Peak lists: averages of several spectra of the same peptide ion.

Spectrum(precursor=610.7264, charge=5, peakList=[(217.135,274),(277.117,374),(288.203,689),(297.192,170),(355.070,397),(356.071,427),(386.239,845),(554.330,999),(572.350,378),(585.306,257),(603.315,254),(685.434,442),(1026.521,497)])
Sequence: TGSLIMIFEVEGAAPAAAPAKQEAAAPAPAAK (about even, 60%); or something unlisted (about even, 40%)
Assigned peaks: 297.19 (internal PAK); 386.24 (y4); 554.33 (y6); 585.31 (b6-H2O); 603.32 (b6)

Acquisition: This one is from Escherichia coli. The method of fragmentation was HCD.